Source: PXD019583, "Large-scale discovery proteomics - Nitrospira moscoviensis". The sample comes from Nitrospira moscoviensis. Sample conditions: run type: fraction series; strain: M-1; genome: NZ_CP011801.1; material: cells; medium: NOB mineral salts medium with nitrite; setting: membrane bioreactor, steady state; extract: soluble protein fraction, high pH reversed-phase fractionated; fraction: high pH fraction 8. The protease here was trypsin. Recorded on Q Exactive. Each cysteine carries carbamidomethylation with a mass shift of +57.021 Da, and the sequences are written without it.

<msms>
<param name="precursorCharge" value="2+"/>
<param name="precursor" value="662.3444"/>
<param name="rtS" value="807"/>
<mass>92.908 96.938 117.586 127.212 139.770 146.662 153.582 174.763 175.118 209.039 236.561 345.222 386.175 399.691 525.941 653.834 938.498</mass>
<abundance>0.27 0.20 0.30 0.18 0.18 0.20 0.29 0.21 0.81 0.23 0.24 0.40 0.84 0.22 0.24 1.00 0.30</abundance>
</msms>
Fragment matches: {"y1": 175.118, "y3": 345.222, "b3": 386.175, "prec-NH3^2": 653.834, "y9": 938.498}
Best match: RNDGHATINGLR (0.90)
Elemental formula: C53H90N22O18; Explained intensity: 55%; From protein: Outer membrane protein beta-barrel domain-containing protein (NITMOv2_0306, A0A0K2G798); Protein positions: 185-196; Precursor neutral mass: 1322.674 Da